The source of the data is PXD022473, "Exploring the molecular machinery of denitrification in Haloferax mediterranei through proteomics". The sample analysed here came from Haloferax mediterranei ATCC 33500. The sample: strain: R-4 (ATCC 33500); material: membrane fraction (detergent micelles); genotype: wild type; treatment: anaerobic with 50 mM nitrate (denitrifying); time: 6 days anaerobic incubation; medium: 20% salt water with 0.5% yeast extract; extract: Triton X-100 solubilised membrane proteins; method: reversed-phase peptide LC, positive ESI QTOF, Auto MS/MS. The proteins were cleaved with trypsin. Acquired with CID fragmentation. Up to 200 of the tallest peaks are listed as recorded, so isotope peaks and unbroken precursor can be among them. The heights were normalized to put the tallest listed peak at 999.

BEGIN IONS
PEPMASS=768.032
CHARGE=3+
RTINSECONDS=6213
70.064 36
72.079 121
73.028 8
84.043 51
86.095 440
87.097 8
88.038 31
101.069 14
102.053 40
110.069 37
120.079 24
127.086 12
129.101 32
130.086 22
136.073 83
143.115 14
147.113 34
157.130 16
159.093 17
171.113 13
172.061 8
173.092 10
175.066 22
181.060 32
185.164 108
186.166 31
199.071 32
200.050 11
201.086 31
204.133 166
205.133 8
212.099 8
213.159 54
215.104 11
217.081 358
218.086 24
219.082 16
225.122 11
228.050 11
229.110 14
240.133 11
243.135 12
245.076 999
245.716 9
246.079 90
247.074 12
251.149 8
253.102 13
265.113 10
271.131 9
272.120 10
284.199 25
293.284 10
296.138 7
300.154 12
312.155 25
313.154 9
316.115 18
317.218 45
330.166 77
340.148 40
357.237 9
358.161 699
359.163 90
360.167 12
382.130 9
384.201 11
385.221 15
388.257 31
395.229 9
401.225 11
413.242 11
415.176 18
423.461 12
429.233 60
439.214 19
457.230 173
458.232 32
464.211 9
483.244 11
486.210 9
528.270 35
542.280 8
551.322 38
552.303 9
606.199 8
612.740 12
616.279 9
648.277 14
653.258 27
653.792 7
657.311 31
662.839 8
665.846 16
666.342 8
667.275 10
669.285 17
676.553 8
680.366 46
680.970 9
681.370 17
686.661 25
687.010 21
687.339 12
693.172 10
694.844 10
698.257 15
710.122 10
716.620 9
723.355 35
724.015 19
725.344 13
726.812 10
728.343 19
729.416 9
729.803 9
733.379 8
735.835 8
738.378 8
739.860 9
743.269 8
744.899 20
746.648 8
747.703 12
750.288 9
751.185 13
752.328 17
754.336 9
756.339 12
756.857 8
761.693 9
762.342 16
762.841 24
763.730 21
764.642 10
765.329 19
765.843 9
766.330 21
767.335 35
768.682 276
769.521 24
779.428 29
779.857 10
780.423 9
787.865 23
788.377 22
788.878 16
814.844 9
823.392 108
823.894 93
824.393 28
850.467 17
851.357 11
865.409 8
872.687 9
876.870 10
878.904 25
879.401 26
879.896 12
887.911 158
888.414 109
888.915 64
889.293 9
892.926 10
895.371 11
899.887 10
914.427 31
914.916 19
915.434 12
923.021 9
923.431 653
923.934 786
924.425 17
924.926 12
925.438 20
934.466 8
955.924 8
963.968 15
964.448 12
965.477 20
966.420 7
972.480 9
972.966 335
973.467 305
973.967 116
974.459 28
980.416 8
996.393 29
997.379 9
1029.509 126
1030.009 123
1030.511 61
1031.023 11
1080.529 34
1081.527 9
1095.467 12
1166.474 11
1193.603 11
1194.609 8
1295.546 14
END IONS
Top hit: DELVAEAEDHIDDAVEYAIGK
Estimated confidence: very high
PTMs: none | Molecular formula: C99H152N24O39 | Share of listed intensity explained: 81% | Bond coverage: 19 of 20 | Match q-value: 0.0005 | Taxon: Haloferax mediterranei | Residues whose order the peaks leave open: D1-E2
Fragment matches: 72.079 imm V, 86.095 imm L/I, 87.097 imm L/I isotope, 88.038 a1+, 110.069 imm H, 129.101 y1-H2O+, 130.086 y1-NH3+, 136.073 imm Y, 147.113 y1+, 171.113 int VA, 173.092 int AE-CO, 185.164 int LV-CO, 186.166 int LV-CO isotope, 201.086 int AE, 204.133 y2+, 213.159 int LV, 217.081 a2+, 218.086 a2+ isotope, 225.122 int EL-H2O, 243.135 int EL, 245.076 b2+, 246.079 b2+ isotope, 251.149 int HI, 284.199 int LVA, 300.154 int VAE, 316.115 int AED, 317.218 y3+, 330.166 a3+, 340.148 b3-H2O+, 358.161 b3+, 359.163 b3+ isotope, 360.167 b3+ 2nd isotope, 388.257 y4+, 413.242 int ELVA, 429.233 a4+, 439.214 b4-H2O+, 457.230 b4+, 458.232 b4+ isotope, 483.244 y9++, 528.270 b5+, 551.322 y5+, 657.311 b6+, 665.846 y12++, 666.342 y12++ isotope, 669.285 b12++, 680.366 y6+, 681.370 y6+ isotope, 723.355 y13++, 726.812 b13++, 728.343 b7+, 762.342 b14++, 762.841 b14++ isotope, 779.428 y7+, 787.865 y14++, 823.392 y15++, 823.894 y15++ isotope, 824.393 y15++ 2nd isotope, 850.467 y8+, 878.904 y16-H2O++, 879.401 y16-H2O++ isotope, 879.896 y16-H2O++ 2nd isotope, 887.911 y16++, 888.414 y16++ isotope, 888.915 y16++ 2nd isotope, 914.427 y17-H2O++, 914.916 y17-NH3++, 923.431 y17++, 923.934 y17++ isotope, 963.968 y18-H2O++, 964.448 y18-NH3++, 965.477 y9+, 972.966 y18++, 973.467 y18++ isotope, 973.967 y18++ 2nd isotope, 1029.509 y19++, 1030.009 y19++ isotope, 1030.511 y19++ 2nd isotope, 1080.529 y10+, 1081.527 y10+ isotope, 1193.603 y11+, 1194.609 y11+ isotope